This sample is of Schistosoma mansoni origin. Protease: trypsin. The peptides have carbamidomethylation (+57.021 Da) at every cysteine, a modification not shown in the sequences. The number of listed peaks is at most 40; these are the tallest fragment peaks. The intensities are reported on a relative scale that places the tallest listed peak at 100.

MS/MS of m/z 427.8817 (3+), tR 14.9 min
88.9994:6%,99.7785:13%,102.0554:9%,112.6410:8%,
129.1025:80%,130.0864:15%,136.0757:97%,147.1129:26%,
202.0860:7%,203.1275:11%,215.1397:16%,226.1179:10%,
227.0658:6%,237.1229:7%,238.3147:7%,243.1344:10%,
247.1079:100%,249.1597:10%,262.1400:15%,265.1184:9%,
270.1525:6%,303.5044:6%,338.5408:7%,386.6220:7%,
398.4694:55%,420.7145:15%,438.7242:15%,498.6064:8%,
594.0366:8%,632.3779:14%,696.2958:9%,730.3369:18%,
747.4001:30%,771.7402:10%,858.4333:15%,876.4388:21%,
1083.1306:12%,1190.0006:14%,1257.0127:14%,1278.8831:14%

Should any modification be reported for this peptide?
The answer is no.

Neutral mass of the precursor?
1280.623 Da, from (m/z − 1.00728) × 3.

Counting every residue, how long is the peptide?
Its length is 10 residues.

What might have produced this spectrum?
EYIEDNKKDK
Match probability: 99%

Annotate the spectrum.
102.0554 = a1, 129.1025 = y1-18, 130.0864 = y1-17, 136.0757 = immonium Y, 147.1129 = y1, 262.1400 = y2, 265.1184 = a2, 438.7242 = y7^2, 632.3779 = y5, 747.4001 = y6, 858.4333 = y7-18, 876.4388 = y7

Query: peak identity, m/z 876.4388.
It is y7 at m/z 876.4388: the last 7 residues (EDNKKDK), charge 1+.

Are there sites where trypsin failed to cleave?
2 altogether: after K7 and K8.

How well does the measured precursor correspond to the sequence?
Calc. m/z 427.8822, error -1.2 ppm.

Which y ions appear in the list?
y1, y2, y5, y6 and y7.